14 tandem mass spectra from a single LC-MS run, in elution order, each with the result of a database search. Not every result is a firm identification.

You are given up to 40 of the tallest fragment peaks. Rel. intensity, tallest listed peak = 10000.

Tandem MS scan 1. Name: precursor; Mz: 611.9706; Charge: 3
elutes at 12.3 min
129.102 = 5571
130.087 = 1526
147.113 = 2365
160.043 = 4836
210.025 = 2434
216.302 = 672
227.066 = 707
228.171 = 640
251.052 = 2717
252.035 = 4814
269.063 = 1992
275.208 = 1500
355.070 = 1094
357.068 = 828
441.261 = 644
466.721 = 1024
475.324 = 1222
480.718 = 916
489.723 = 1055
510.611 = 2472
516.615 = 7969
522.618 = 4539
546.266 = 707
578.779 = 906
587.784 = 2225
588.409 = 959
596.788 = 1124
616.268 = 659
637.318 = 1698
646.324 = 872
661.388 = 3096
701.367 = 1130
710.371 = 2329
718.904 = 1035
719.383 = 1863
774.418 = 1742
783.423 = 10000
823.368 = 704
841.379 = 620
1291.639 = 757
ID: TTSM[+15.9949]RTPNFNMYVKK
Probability: 30%
Runners-up: GDKLQVEQPSM[+15.9949]QELSK as its M+1 isotope 10%; GDKLQ[+0.9840]VEQPSM[+15.9949]QELSK 5%
Fragment assignments for the first candidate: 147.113 is y1+ +K; 275.208 is y2+ +K; 129.102 is y1-H2O+; 130.087 is y1-NH3+

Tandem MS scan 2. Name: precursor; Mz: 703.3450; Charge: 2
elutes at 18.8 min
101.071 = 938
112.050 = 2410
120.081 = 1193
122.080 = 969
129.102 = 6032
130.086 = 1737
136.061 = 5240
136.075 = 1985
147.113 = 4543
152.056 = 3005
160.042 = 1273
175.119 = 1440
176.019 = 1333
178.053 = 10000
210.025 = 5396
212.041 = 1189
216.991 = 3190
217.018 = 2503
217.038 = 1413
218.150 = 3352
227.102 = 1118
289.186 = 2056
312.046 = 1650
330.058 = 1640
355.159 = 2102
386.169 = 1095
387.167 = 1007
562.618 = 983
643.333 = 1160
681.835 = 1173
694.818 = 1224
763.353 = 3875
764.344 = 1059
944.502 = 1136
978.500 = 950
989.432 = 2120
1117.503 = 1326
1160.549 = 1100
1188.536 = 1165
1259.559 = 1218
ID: [+43.0058]-NNRFSTPEQAAK
Probability: 70%
Fragment assignments: 147.113 is y1+ +K; 218.150 is y2+ +A; 289.186 is y3+ +A; 643.333 is y6+ +PEQ; 978.500 is y9+ +FST; 763.353 is b6+; 989.432 is b8+ +PE; 1117.503 is b9+ +Q; 1188.536 is b10+ +A; 1259.559 is b11+ +A; 129.102 is y1-H2O+; 130.086 is y1-NH3+; 1160.549 is a10+; 694.818 is precursor-NH3++; 355.159 is internal-PEQ; 101.071 is immonium Q; 120.081 is immonium F

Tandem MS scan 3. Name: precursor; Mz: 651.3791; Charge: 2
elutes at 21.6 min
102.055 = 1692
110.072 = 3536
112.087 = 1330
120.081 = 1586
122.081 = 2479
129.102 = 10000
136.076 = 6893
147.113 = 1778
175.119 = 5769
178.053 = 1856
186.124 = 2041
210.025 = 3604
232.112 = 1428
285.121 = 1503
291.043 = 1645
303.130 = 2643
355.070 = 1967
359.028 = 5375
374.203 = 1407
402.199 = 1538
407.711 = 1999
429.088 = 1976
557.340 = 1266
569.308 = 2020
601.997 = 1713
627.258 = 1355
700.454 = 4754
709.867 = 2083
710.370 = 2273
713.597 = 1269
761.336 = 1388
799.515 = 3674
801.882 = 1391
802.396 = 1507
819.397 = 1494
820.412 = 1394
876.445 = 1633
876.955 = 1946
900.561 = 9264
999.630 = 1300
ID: STNVTVAAAR[+14.0157]GIK
Probability: 80%
Fragment assignments: 147.113 is y1+ +K; 799.515 is y8+; 900.561 is y9+ +T; 999.630 is y10+ +V; 557.340 is y11++ +N; 303.130 is b3+ +STN; 402.199 is b4+ +V; 129.102 is y1-H2O+; 285.121 is b3-H2O+; 374.203 is a4+

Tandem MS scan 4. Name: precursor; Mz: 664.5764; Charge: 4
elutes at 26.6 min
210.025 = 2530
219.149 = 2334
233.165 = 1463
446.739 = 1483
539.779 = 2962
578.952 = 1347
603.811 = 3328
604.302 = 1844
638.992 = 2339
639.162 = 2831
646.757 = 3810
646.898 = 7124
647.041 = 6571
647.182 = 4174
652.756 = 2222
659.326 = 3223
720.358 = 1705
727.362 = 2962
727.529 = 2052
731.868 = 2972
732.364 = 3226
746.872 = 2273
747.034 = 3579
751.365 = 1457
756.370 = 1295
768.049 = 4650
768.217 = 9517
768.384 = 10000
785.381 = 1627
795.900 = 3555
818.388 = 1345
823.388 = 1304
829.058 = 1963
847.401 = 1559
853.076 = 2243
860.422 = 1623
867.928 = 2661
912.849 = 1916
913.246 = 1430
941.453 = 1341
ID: VAMSKEQYQQQQQWGSR[+28.0313]GGFAGR
Probability: 30%
Fragment assignments: 446.739 is y9++; 539.779 is y10++ +W; 603.811 is y11++ +Q; 731.868 is y13++ +QQ; 795.900 is y14++ +Q; 941.453 is y16++ +YQ; 756.370 is y19+++ +KEQ; 785.381 is y20+++ +S; 829.058 is y21+++ +M; 659.326 is y12-NH3++; 732.364 is y13++ 13C

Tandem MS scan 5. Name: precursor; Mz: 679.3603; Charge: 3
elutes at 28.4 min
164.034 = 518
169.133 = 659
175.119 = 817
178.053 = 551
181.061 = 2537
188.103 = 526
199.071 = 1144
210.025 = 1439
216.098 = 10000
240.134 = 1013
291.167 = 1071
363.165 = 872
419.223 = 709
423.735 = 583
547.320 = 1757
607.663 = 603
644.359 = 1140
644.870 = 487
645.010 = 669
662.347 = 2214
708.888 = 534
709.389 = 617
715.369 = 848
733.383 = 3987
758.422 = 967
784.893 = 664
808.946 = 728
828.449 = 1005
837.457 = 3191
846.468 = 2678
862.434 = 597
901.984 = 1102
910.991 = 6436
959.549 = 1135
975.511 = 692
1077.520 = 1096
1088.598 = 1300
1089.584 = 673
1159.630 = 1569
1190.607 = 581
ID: unassigned

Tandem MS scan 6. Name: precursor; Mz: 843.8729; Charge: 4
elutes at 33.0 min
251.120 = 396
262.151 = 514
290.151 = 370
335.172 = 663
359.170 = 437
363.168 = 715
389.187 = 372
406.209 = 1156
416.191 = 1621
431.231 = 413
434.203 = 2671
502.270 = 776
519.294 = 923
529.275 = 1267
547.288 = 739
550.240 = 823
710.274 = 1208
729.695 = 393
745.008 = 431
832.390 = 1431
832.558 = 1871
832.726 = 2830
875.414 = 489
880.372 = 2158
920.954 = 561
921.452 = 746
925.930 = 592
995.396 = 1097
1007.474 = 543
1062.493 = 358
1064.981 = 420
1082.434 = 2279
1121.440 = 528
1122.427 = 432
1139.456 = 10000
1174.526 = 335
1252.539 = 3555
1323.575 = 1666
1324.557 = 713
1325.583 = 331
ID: FMC[+57.0215]EVQVEGYN[+0.9840]YTGMGNSTNKKDAQSNAAR as its M+1 isotope
Probability: 50%
Runners-up: FMC[+57.0215]EVQ[+0.9840]VEGYNYTGMGNSTNKKDAQSNAAR as its M+1 isotope 5%
Fragment assignments for the first candidate: 431.231 is y4+; 832.390 is y8+; 875.414 is y17++; 925.930 is y18++ +T; 1007.474 is y19++ +Y; 1064.981 is y20++ +N[+0.9840]; 251.120 is a2+

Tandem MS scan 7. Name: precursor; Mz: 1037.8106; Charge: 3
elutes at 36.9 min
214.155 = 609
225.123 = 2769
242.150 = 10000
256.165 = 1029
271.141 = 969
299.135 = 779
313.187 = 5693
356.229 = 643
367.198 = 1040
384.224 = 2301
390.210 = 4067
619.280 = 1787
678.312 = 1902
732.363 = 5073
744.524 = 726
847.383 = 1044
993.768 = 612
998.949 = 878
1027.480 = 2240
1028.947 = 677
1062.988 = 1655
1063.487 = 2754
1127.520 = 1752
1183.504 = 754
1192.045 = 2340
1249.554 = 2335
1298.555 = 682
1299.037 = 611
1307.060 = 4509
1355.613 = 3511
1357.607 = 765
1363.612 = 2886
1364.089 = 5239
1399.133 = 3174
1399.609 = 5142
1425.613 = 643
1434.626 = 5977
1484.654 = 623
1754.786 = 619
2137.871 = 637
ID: LFTSAEETFSHC[+57.0215]KSEHQFNIDSMVHK as its M+2 isotope
Probability: 35%
Fragment assignments: 998.949 is y16++; 1754.786 is b15+; 1298.555 is b22++; 1364.089 is b23++ +M

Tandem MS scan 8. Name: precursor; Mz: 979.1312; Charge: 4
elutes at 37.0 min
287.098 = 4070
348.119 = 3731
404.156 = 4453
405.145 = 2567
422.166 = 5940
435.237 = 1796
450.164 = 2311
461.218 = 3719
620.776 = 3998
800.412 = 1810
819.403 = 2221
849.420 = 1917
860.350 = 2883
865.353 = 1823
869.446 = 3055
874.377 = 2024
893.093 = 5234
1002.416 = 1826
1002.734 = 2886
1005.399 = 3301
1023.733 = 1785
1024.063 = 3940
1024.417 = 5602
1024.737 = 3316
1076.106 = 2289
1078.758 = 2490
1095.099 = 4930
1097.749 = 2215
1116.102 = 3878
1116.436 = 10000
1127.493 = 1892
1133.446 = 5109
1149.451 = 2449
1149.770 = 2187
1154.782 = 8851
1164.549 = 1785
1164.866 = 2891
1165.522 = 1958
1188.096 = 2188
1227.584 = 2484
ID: GGDGYDGGYGGFDDYGGYNNYGYGNDGFDDRM[+15.9949]RDGR as its M+3 isotope
Probability: 55%
Fragment assignments: 461.218 is y7++; 620.776 is y10++ +GFD; 1023.733 is y27+++; 1116.102 is y30+++ +GGY; 287.098 is b4+; 450.164 is b5+ +Y; 1165.522 is y9-H2O+; 865.353 is y15-NH3++; 422.166 is a5+; 1024.063 is y27+++ 13C; 1116.436 is y30+++ 13C

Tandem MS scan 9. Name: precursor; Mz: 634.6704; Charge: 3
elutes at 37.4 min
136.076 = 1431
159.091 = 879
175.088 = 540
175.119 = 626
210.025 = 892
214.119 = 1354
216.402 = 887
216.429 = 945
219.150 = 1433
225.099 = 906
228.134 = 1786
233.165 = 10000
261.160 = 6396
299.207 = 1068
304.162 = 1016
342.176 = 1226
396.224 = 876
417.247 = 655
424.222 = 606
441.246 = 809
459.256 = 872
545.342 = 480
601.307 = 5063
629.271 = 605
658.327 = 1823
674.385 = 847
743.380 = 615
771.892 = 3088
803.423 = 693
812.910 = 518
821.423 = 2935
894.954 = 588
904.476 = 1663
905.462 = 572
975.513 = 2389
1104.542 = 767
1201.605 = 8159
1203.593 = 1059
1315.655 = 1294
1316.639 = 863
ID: IFVGGLNPESP[+15.9949]TEEKIR
Probability: 70%
Fragment assignments: 175.119 is y1+ +R; 545.342 is y4+ +EKI; 674.385 is y5+ +E; 975.513 is y8+ +SP[+15.9949]T; 1104.542 is y9+ +E; 1201.605 is y10+ +P; 601.307 is y10++; 1315.655 is y11+ +N; 658.327 is y11++; 743.380 is y13++ +GL; 771.892 is y14++ +G; 821.423 is y15++ +V; 894.954 is y16++ +F; 261.160 is b2+ +IF; 417.247 is b4+ +VG; 812.910 is y15-NH3++; 233.165 is a2+; 214.119 is internal-VGG; 228.134 is internal-LN; 342.176 is internal-GGLN

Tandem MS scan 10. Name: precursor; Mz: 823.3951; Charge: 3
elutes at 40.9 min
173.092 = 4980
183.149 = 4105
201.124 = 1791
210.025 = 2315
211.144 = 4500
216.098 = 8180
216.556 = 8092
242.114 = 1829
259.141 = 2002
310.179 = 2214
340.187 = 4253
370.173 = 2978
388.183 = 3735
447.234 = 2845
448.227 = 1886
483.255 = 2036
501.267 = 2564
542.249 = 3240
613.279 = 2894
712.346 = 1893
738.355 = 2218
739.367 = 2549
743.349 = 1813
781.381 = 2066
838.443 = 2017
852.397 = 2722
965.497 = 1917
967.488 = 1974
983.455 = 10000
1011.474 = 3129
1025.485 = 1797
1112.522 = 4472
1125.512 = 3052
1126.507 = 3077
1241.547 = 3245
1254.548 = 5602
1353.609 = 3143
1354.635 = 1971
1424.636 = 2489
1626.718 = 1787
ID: KEEQEVQATLESEEVDLNAGLH
Probability: 60%
Fragment assignments: 739.367 is y7+; 838.443 is y8+ +V; 967.488 is y9+ +E; 743.349 is b6+; 1025.485 is b9-H2O+; 1354.635 is b12-H2O+

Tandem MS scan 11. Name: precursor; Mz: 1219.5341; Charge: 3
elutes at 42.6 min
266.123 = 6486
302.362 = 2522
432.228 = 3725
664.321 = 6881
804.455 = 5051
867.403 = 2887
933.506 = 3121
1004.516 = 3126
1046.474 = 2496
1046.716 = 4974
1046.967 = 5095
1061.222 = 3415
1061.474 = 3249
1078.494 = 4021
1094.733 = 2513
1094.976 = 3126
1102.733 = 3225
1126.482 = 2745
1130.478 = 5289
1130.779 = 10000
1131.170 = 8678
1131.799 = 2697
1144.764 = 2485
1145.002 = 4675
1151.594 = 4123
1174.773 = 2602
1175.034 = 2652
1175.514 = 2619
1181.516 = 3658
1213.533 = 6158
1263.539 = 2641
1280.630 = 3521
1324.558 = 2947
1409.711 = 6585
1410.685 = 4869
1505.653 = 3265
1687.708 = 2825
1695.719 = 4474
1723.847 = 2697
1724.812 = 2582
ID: QHPPADSSVTMEDMN[+0.9840]EYSNIEEFAEGSKINASK
Probability: 35%
Runners-up: QHPPADSSVTMEDMNEYSN[+0.9840]IEEFAEGSKINASK 10%; QHPPADSSVTMEDMNEYSNIEEFAEGSKINASK as its M+1 isotope 10%
Either deamidation, or the instrument picked a heavier isotope.
Fragment assignments for the first candidate: 804.455 is y8+; 933.506 is y9+ +E; 1151.594 is y11+ +FA; 1280.630 is y12+ +E; 1409.711 is y13+ +E; 1723.847 is y16+ +SNI; 1131.170 is y31+++; 266.123 is b2+ +QH; 1687.708 is y31-NH3++; 1263.539 is b12-NH3+; 1213.533 is precursor-H2O+++

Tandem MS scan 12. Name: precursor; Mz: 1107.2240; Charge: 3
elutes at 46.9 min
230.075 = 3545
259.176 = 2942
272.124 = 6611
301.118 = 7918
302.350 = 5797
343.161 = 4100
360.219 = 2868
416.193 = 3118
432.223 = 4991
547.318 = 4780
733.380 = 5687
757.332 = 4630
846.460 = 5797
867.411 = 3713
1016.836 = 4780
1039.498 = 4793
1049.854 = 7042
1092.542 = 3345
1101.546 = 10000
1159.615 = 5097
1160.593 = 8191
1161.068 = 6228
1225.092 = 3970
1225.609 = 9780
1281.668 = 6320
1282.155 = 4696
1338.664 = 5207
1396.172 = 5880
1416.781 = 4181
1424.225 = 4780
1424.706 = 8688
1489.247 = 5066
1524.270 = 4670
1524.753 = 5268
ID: GDVAEGDLIEHFSQFGTVEKAEIIADKQSGK as its M+1 isotope
Probability: 85%
Fragment assignments: 547.318 is y5+; 733.380 is y7+ +AD; 846.460 is y8+ +I; 1159.615 is y11+ +AEI; 1416.781 is y13+ +EK; 1160.593 is y21++; 1281.668 is y23++ +IE; 1424.225 is y26++ +GDL; 1524.270 is y28++ +AE; 272.124 is b3+ +GDV; 343.161 is b4+ +A; 757.332 is b8+

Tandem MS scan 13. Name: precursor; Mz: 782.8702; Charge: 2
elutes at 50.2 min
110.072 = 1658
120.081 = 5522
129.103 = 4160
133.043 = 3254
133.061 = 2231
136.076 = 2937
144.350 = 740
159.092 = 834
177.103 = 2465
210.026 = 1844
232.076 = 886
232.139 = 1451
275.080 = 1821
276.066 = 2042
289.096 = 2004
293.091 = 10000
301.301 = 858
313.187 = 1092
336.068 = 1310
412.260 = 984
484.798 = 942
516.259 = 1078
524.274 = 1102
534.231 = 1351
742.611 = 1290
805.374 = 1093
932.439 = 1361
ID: QALVEFEDVLGAC[+57.0215]N
Probability: 90%
Fragment assignments: 133.061 is y1+ +N; 293.091 is y2+ +C[+57.0215]; 534.231 is y5+ +LGA; 313.187 is b3+ +QAL; 412.260 is b4+ +V; 932.439 is b8+; 275.080 is y2-H2O+; 276.066 is y2-NH3+; 524.274 is b5-NH3+; 232.076 is internal-AC[+57.0215]; 289.096 is internal-GAC[+57.0215]; 120.081 is immonium F; 133.043 is immonium C(cam)

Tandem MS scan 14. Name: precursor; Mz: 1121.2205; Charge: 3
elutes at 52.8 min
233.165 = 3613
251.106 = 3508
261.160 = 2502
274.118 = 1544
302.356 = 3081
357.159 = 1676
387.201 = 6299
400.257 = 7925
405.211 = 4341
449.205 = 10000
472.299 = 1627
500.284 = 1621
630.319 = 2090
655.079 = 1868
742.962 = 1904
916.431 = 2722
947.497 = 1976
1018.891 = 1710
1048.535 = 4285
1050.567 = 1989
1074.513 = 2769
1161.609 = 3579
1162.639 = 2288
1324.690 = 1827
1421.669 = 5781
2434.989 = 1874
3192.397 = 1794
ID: IFGSIPMQAC[+57.0215]QQKDVFANYLTSNFQAPGVK as its M+2 isotope
Probability: 65%
Runners-up: IFGSIPMQAC[+57.0215]QQKDVFAN[+0.9840]YLTSNFQAPGVK as its M+1 isotope 10%
Either deamidation, or the instrument picked a heavier isotope.
Fragment assignments for the first candidate: 400.257 is y4+; 947.497 is y9+; 1048.535 is y10+ +T; 1161.609 is y11+ +L; 1324.690 is y12+ +Y; 1421.669 is y25++; 261.160 is b2+ +IF; 405.211 is b4+ +GS; 387.201 is b4-H2O+; 500.284 is b5-H2O+; 233.165 is a2+; 357.159 is internal-PMQ

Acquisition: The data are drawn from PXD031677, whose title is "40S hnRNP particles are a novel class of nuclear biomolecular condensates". Taxon: Homo sapiens. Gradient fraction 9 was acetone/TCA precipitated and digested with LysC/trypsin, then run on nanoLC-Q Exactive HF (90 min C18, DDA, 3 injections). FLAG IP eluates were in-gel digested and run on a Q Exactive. Proteins were digested with trypsin.